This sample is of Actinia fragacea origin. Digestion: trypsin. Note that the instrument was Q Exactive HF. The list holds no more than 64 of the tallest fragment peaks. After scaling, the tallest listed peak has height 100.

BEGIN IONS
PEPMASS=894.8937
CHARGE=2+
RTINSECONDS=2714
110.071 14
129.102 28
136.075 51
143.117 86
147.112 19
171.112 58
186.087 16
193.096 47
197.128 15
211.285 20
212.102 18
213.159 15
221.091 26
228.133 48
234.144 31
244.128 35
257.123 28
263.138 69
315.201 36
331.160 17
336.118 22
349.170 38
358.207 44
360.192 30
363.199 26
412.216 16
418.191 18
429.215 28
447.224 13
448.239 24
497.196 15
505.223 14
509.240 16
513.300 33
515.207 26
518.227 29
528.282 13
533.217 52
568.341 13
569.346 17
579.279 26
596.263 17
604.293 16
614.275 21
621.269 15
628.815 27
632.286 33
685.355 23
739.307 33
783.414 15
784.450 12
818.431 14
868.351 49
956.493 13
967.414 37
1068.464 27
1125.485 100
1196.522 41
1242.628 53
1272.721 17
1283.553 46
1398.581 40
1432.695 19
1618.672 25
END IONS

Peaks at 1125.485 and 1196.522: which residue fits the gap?
The spacing comes out at 71.037. That corresponds to alanine (A), residue mass 71.037.

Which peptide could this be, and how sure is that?
1) AVGYDSAGTVEC[+57.0215]MVDSK	0.99

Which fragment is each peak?
129.102: y1-H2O | 136.075: imm(Y) | 143.117: a2 | 147.112: y1 | 171.112: b2 | 193.096: internal GY-CO | 221.091: internal GY | 228.133: b3 | 234.144: y2 | 331.160: y3-H2O | 336.118: internal GYD | 349.170: y3 | 448.239: y4 | 579.279: y5 | 739.307: y6 | 868.351: y7 | 967.414: y8 | 1068.464: y9 | 1125.485: y10 | 1196.522: y11 | 1283.553: y12 | 1398.581: y13 | 1618.672: y15

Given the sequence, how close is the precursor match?
The mass error is +1.3 ppm, as the calculated m/z is 894.8926.